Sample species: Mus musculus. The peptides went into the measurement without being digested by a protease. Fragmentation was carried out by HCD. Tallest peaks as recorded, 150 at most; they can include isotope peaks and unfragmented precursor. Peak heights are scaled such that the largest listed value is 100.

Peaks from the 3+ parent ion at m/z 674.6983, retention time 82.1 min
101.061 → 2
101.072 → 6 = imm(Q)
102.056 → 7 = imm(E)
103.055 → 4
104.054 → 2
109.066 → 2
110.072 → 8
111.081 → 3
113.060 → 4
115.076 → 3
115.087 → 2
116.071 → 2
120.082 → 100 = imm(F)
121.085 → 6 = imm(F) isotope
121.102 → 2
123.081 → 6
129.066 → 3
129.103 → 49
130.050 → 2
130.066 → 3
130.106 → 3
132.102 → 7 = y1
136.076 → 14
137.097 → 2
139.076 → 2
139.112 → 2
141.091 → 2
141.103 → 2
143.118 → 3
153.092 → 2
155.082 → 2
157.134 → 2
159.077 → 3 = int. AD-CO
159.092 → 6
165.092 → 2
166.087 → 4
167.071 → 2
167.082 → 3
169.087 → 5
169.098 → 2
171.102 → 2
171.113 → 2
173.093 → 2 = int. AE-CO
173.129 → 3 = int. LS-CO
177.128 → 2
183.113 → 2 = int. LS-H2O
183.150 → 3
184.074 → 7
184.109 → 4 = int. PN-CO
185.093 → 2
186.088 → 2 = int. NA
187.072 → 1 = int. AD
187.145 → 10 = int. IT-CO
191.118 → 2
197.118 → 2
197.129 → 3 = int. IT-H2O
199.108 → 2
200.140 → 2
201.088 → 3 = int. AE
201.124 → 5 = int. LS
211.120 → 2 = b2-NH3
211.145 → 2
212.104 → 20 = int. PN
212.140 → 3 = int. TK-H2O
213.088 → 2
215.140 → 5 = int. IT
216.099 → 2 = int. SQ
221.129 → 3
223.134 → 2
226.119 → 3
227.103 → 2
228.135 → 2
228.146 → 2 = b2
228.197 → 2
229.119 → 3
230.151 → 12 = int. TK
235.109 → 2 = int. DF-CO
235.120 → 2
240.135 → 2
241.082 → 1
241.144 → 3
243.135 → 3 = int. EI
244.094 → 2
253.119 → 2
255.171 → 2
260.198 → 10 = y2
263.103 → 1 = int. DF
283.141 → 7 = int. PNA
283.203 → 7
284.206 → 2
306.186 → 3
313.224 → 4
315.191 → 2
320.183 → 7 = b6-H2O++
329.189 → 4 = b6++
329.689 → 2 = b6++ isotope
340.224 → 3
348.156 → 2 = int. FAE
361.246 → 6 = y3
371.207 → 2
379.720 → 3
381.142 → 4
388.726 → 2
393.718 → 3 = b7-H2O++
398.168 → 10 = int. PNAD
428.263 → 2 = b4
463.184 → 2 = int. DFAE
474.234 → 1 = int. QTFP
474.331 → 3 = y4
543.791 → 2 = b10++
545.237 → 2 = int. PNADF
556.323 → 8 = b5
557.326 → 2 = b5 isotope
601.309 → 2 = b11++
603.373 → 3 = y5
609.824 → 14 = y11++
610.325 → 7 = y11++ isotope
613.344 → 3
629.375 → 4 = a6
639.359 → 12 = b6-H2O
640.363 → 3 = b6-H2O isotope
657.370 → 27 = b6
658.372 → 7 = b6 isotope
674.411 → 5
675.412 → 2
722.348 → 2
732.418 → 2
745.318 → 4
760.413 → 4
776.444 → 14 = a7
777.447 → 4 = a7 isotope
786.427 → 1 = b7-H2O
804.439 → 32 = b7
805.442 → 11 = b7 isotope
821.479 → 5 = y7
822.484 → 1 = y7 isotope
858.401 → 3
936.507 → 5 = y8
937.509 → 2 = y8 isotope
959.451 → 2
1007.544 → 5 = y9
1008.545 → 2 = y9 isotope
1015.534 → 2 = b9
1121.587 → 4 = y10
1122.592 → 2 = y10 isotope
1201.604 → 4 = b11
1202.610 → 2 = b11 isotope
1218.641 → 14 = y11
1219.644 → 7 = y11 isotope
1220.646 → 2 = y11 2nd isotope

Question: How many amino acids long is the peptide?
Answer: A total of 18 residues.

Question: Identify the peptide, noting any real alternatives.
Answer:
#1 ARLSQTFPNADFAEITKL	confident

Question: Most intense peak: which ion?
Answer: m/z 120.082 is labelled imm(F), which refers to the immonium ion of phenylalanine.

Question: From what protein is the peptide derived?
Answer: Albumin (Alb, P07724), residues 241 to 258.

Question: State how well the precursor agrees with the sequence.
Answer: Calculated m/z 674.6933 implies an error of +7.4 ppm.